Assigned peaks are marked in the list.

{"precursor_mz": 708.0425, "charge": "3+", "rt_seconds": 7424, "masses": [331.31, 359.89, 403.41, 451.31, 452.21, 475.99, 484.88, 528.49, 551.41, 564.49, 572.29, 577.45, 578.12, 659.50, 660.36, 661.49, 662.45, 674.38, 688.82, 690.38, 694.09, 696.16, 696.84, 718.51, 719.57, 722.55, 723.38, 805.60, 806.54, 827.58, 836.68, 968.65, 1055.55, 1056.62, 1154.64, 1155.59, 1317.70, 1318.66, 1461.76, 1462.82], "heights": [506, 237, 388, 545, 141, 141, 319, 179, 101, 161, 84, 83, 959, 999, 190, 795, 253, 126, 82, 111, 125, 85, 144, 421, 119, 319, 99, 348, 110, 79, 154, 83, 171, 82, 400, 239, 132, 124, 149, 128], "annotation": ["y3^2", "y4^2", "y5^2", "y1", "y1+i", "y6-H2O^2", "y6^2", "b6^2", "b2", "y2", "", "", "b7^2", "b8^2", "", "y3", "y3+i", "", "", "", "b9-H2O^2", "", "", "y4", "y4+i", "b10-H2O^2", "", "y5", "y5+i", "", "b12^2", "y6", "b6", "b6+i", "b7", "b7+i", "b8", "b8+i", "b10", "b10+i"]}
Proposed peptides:
  [+304.2071]-FVC[+57.0215]NDDVYSGPLK[+304.2071] (0.99)
PTMs: a TMTpro tag on the N-terminus, carbamidomethylation on C3 and a TMTpro tag on K13
Calculated mass: 2121.1062 Da
Bond coverage: 8 of 12
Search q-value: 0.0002
Protein match: Cation-independent mannose-6-phosphate receptor (IGF2R, P11717)
Protein positions: 1040-1052
Protein's organism: Homo sapiens
Order not shown by the fragments: F1-V2, C3-D6

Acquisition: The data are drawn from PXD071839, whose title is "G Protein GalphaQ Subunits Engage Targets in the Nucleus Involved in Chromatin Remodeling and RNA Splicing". Sampled organism(s): Homo sapiens. Proteolysis was carried out with trypsin. The peptide ions were fragmented by CID; the mass spectrometer was Orbitrap Fusion. Fragment m/z values are accurate only to about 0.5.